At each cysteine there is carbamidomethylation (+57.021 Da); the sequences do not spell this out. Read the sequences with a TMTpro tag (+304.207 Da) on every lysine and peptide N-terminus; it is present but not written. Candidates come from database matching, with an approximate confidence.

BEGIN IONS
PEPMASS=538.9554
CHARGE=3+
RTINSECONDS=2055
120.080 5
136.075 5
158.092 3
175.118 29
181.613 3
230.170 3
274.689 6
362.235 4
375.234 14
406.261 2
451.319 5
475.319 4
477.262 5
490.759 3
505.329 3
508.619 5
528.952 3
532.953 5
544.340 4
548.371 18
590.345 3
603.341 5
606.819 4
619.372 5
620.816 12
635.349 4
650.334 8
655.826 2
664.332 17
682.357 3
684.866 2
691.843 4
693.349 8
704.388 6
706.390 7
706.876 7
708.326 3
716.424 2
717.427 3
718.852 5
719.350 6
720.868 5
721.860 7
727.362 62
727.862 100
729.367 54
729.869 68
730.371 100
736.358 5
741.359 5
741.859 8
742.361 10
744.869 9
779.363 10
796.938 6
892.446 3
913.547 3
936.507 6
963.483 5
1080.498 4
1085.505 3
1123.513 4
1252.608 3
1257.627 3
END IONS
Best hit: GLCAIAQAESLR, carrying a sodium ion in place of a proton (+21.982 Da) at an undetermined site
Confidence in the match: 40%
Other contenders: nothing close
Observed mass: 1613.844 Da
Peak annotations:
- y1-NH3, 158.092
- y1, 175.118
- b1, 362.235
- y3, 375.234
- b2, 475.319
- y9²⁺, 490.759
- prec-H2O³⁺, 532.953
- b3, 635.349
- b4, 706.390
- y6-NH3, 708.326
- y7-NH3, 779.363
- y8-NH3, 892.446
- y9-NH3, 963.483
- y10-NH3, 1123.513

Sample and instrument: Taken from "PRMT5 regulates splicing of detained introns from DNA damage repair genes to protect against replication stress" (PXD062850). Material from Homo sapiens was analysed. Conditions of this sample: material: Merkel cell carcinoma cells. Protein digestion was performed with trypsin. Mass spectrometer: Orbitrap Eclipse. Fragmentation method: HCD.